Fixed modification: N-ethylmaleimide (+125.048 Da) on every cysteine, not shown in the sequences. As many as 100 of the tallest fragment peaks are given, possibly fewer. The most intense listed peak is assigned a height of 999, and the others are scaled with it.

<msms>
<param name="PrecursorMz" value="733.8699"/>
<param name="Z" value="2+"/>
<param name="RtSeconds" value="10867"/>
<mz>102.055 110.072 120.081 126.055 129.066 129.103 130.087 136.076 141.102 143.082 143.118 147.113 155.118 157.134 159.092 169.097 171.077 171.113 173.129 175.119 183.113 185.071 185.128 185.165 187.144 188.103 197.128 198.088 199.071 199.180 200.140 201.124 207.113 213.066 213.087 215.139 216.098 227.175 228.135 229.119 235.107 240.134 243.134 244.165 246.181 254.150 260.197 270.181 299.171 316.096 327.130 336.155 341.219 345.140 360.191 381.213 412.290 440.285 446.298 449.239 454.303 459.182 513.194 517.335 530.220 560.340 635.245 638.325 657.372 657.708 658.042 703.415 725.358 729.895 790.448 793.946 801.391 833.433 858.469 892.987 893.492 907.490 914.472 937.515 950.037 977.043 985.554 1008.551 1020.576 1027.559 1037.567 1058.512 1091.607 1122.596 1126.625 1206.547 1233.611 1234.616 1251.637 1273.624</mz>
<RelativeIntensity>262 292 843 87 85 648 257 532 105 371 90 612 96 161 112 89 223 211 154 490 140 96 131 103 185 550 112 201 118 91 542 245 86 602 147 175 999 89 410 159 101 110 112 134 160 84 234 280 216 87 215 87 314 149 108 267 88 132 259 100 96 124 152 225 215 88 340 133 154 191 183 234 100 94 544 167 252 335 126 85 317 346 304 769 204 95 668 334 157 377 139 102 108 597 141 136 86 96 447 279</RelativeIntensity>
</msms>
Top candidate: NTENAFSWASLVK (0.99)
Modifications: none | Formula: C66H99N17O21 | Monoisotopic mass: 1465.7201 Da | Mass error: +3.5 ppm | Intensity explained: 39% | Bond coverage: 10 of 12 | From protein: Muscle-specific protein 300 kDa, isoform G (Msp300, M9MRJ4)
Peak assignments: 102.055 [imm E]; 120.081 [imm F]; 129.103 [y1-H2O]; 130.087 [y1-NH3]; 147.113 [y1]; 159.092 [imm W]; 188.103 [a2]; 198.088 [b2-H2O]; 199.071 [b2-NH3]; 216.098 [b2]; 246.181 [y2]; 327.130 [b3-H2O]; 345.140 [b3]; 446.298 [y4]; 459.182 [b4]; 513.194 [b5-NH3]; 517.335 [y5]; 530.220 [b5]; 703.415 [y6]; 725.358 [prec-NH3++]; 790.448 [y7]; 937.515 [y8]; 1008.551 [y9]; 1122.596 [y10]; 1234.616 [y11-NH3]; 1251.637 [y11]

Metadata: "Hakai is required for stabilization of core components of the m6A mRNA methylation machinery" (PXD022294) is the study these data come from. The sample was obtained from Drosophila melanogaster. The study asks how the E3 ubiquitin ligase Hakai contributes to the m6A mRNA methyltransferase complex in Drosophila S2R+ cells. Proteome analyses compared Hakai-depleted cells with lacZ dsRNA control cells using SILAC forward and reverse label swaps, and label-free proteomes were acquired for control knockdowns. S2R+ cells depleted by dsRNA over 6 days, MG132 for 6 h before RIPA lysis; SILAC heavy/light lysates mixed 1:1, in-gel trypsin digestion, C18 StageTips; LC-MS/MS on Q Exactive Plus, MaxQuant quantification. Conditions of this sample: strain: S2R+; material: cells; genotype: control knockdown (lacZ dsRNA). The peptides come from proteins digested with trypsin. Mass spectrometer: Q Exactive Plus. Fragmentation method: HCD.